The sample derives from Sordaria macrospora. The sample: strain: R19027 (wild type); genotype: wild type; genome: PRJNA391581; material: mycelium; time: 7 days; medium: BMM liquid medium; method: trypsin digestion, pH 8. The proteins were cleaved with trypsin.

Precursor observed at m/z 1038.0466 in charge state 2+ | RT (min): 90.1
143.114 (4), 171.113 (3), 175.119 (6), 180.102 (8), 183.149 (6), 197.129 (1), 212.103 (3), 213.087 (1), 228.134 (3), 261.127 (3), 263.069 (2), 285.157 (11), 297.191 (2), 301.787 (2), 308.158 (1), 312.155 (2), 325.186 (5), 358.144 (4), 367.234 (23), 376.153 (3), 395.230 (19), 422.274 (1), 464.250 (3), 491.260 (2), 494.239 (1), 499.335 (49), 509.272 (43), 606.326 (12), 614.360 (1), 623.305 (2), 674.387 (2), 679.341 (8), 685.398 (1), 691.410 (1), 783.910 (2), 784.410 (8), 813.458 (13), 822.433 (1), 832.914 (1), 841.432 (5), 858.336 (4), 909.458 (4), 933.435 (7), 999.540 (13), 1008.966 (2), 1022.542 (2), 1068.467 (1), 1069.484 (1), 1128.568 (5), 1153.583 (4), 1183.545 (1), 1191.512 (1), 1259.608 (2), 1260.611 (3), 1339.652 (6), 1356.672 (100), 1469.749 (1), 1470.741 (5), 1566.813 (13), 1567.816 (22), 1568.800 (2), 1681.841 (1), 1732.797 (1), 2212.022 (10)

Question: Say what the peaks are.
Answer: 175.119 -> y1 +R; 499.335 -> y4 +PVK; 614.360 -> y5 +D; 685.398 -> y6 +A; 813.458 -> y8 +GA; 999.540 -> y9 +W; 1128.568 -> y10 +E; 1259.608 -> y11 +M; 1356.672 -> y12 +P; 1469.749 -> y13 +L; 1566.813 -> y14 +P; 783.910 -> y14 2+; 395.230 -> b4; 509.272 -> b5 +N; 606.326 -> b6 +P; 1339.652 -> y12-NH3; 491.260 -> b5-H2O; 197.129 -> a2; 367.234 -> a4; 171.113 -> int IG; 212.103 -> int NP; 213.087 -> int DP; 228.134 -> int IN; 285.157 -> int GIN; 312.155 -> int DPV; 325.186 -> int INP; 358.144 -> int PME; 1260.611 -> y11 isotope; 1567.816 -> y14 isotope

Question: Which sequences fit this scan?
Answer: {"(pyro)-QIGINPLPMEWGAADPVKR": "very high, 99%"}

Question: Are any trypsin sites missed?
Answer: n = 1; after K18.